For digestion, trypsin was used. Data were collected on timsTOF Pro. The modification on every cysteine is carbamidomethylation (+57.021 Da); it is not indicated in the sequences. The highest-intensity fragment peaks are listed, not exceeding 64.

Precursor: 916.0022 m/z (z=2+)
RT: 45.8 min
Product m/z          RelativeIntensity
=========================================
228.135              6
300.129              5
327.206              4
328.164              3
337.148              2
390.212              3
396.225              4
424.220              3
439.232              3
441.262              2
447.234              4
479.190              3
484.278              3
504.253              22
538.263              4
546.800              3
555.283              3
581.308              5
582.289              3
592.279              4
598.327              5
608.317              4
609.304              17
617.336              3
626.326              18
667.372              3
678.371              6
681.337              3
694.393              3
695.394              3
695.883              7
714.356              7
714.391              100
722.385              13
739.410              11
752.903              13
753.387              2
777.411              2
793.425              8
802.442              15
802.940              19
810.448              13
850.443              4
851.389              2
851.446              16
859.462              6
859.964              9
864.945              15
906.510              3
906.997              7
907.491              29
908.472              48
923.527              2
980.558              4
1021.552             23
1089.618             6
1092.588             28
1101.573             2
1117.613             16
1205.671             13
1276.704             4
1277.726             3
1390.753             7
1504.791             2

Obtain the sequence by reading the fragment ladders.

Given a precursor m/z of 916.0022 and a charge of 2+, the neutral mass equals 1829.990 Da.

Reading the y ions from the C-terminus, with water plus a proton (19.018) as the start:
y 390.212: +371.194 = a stretch that the mass alone does not identify
y 447.234: +57.022 = G
y 504.253: +57.019 = G
y 617.336: +113.083 = L/I
y 714.391: +97.055 = P
y 851.446: +137.055 = H
y 908.472: +57.026 = G
y 1021.552: +113.080 = L/I
y 1092.588: +71.036 = A
y 1205.671: +113.083 = L/I
y 1276.704: +71.033 = A
y 1390.753: +114.049 = a mass that would fit N, or G + G
y 1504.791: +114.038 = N
Last y ion to MH+: 326.21 = a stretch that the mass alone does not identify

We read the b series from the N-terminus, starting from a proton (1.007):
b2 228.135: +227.128 = possibly A + R, or L/I + N, or Q + V (order not shown)
b3 327.206: +99.071 = V
b 555.283: +228.077 = possibly M + P, or N + N (order not shown)
b 626.326: +71.043 = A
b 739.410: +113.084 = L/I
b 810.448: +71.038 = A
b 923.527: +113.079 = L/I
b 980.558: +57.031 = G
b 1117.613: +137.055 = H

Result: [227.128]VN[114.049]ALALGHPLGG[371.194], incomplete where a mass is shown. Any L could be I.

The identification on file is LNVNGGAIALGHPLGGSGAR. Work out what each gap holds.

227.128: LN, 227.127 by calculation
114.049: GG, 114.043 by calculation
371.194: SGAR, 371.192 by calculation
Whole peptide: calculated 1829.986 Da, measured 1829.990.

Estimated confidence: 99%
Labelled peaks: 228.135: b2+, 300.129: NGGA internal, 327.206: b3+, 328.164: NVN internal, 390.212: y4+, 424.220: b4-NH3+, 447.234: y5+, 504.253: y6+, 538.263: b6-NH3+, 546.800: y12++, 555.283: b6+, 598.327: a7+, 608.317: b7-H2O+, 609.304: b7-NH3+, 617.336: y7+, 626.326: b7+, 667.372: y15++, 695.883: y16++, 714.391: y8+, 722.385: b8-NH3+, 739.410: b8+, 752.903: y17++, 793.425: b18++, 802.442: y18++, 802.940: y18++ isotope, 810.448: b9+, 850.443: y19-H2O++, 851.446: y9+, 859.462: y19++, 859.964: y19++ isotope, 906.510: b10-NH3+, 906.997: precursor-H2O++, 907.491: precursor-NH3++, 908.472: y10+, 923.527: b10+, 980.558: b11+, 1021.552: y11+, 1089.618: a12+, 1092.588: y12+, 1117.613: b12+, 1205.671: y13+, 1276.704: y14+, 1390.753: y16+, 1504.791: y17+